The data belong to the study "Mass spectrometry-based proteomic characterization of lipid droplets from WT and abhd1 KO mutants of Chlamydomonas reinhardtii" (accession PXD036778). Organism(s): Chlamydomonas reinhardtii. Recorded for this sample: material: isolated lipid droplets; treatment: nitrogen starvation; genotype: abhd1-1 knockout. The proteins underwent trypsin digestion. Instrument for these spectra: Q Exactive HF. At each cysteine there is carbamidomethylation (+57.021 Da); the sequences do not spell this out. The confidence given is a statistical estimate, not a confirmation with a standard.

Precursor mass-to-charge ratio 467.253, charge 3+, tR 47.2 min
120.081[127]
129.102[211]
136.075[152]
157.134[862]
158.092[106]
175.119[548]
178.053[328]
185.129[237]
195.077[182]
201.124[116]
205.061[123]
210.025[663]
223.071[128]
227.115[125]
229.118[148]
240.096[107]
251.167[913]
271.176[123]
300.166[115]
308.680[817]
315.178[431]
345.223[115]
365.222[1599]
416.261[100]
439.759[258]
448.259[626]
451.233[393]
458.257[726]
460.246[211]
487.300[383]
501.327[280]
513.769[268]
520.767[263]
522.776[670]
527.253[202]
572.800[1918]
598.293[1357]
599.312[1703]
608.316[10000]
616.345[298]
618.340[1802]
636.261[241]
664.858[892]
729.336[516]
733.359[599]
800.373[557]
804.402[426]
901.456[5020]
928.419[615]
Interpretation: ALASRPADMAQLR (very strong, 99%)
Modified residues: none
Backbone bonds with an ion: 10 of 12
Protein: ELMO domain-containing protein (CHLRE_12g557252v5, A0A2K3D5R4)
Protein positions: 310-322
Neutral mass: 1398.737 Da
Residues the ladder does not order: S4-R5, Q11-L12
Peak assignments:
175.119,y1
416.261,y3
487.300,y4
618.340,y5
733.359,y6
804.402,y7
901.456,y8
451.233,y8++
572.800,y10++
608.316,y11++
664.858,y12++
185.129,b2
158.092,y1-NH3
271.176,y2-NH3
520.767,y9-NH3++
599.312,y11-H2O++
157.134,a2
315.178,internal ASR